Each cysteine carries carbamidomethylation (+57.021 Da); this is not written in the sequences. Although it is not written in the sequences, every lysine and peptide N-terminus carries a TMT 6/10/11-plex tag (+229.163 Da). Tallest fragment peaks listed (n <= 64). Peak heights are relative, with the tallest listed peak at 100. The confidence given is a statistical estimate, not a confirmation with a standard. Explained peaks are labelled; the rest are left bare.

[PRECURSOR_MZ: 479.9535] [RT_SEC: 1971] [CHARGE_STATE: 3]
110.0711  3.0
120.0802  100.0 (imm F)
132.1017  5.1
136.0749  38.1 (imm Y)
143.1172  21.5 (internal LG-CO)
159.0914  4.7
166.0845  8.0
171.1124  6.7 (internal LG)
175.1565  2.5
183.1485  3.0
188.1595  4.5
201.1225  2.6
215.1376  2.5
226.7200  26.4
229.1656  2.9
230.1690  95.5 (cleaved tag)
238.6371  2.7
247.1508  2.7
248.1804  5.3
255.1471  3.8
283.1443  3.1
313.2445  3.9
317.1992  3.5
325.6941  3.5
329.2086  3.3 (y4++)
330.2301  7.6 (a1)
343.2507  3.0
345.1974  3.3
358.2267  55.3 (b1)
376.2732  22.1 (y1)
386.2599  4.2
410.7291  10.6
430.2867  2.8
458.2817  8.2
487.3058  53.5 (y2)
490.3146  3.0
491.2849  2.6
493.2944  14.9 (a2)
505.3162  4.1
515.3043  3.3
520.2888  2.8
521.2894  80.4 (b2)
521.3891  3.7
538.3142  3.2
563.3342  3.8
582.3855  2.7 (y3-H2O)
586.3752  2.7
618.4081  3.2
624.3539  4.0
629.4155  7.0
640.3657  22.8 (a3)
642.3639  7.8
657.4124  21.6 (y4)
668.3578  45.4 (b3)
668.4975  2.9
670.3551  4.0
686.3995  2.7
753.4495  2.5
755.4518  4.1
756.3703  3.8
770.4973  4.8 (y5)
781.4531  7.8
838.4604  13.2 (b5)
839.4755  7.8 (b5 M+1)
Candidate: QYFLGLE(-h2o)K 85%
Chemical formula: C64[13C]8H110N12[15N]2O16 | Calculated monoisotopic mass: 1436.8433 Da | Intensity explained: 75% | Cleavages seen: 7 of 7 | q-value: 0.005 | Protein: Photosystem I chlorophyll a/b-binding protein 3-1, chloroplastic (LHCA3, Q9SY97) | Precursor neutral mass: 1436.839 Da | Order taken from the database: none

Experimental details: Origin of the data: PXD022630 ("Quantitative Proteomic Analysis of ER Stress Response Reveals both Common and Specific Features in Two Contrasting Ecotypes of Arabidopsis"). The biological material was derived from Arabidopsis thaliana. Sample details: material: whole seedlings. Protease used: trypsin. Precursors were fragmented using HCD; instrument: Q Exactive.